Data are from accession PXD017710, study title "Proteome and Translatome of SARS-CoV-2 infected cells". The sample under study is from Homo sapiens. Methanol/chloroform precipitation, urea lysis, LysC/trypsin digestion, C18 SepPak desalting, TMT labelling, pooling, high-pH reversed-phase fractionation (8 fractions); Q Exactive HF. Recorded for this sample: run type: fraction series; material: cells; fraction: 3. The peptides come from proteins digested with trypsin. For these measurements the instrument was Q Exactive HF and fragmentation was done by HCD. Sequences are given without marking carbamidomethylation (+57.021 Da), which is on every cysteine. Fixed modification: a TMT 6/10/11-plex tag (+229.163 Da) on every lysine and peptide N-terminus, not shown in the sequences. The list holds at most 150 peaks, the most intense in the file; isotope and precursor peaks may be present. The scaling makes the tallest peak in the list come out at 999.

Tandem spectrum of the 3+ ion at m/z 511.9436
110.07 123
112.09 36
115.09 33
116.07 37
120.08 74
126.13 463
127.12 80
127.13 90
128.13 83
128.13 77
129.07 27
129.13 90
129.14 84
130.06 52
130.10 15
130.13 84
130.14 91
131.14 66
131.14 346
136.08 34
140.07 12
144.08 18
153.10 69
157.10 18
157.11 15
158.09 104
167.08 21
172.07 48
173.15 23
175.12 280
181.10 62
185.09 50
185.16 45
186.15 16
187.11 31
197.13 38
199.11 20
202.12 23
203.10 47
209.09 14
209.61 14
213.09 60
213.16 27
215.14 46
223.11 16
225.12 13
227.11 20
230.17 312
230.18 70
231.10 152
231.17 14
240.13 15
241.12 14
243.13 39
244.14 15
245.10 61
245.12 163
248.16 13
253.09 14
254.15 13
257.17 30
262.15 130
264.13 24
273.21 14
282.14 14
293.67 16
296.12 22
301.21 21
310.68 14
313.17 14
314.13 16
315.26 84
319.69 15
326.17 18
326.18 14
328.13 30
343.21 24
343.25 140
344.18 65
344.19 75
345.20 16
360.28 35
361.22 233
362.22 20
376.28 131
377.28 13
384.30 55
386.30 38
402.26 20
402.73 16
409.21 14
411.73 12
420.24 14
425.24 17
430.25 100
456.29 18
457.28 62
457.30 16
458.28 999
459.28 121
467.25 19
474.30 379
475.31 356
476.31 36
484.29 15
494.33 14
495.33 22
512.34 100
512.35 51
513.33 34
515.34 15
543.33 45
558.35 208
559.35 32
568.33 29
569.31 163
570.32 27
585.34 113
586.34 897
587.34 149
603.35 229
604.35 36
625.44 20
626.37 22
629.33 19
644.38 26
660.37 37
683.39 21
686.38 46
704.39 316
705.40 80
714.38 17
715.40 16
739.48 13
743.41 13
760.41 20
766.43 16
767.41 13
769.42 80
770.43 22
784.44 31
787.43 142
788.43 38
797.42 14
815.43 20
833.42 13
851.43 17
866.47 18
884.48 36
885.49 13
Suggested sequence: LDQPM(ox)TEIVSR (99%)
Formula: C62[13C]4H113N16[15N]O22S
Share of listed intensity explained: 74%
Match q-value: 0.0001
Source protein: Ubiquitin-like modifier-activating enzyme 1 (UBA1, P22314)
Residues: 1011-1021
Measured neutral mass: 1532.809 Da
Labelled peaks:
112.09,imm. R-NH3
126.13,reporter ion
127.12,reporter ion
127.13,reporter ion
128.13,reporter ion
128.13,reporter ion
129.13,reporter ion
129.14,reporter ion
130.13,reporter ion
130.14,reporter ion
131.14,reporter ion
131.14,reporter ion
157.11,y1-H2O
158.09,y1-NH3
175.12,y1
185.16,internal-IV-CO
187.11,internal-VS
203.10,internal-TE-CO
213.09,internal-TE-H2O
213.16,internal-IV
215.14,internal-EI-CO
225.12,internal-EI-H2O
230.17,intact tag
231.10,internal-TE
231.17,intact tag isotope
243.13,internal-EI
244.14,y2-H2O
245.10,internal-PM(ox)
245.12,y2-NH3
262.15,y2
315.26,a1
326.17,internal-TEI-H2O
343.21,y3-H2O
343.25,b1
344.18,internal-TEI
344.19,y3-NH3
345.20,y3-NH3 isotope
361.22,y3
362.22,y3 isotope
456.29,y4-H2O
457.28,y4-NH3
458.28,b2
459.28,b2 isotope
474.30,y4
558.35,a3
559.35,a3 isotope
568.33,b3-H2O
569.31,b3-NH3
570.32,b3-NH3 isotope
585.34,y5-H2O
586.34,b3
587.34,b3 isotope
603.35,y5
604.35,y5 isotope
683.39,b4
686.38,y6-H2O
704.39,y6
705.40,y6 isotope
766.43,b5-CH4SO
767.41,precursor 2+
787.43,y7-CH4SO
788.43,y7-CH4SO isotope
833.42,y7-H2O
851.43,y7
884.48,y8-CH4SO
885.49,y8-CH4SO isotope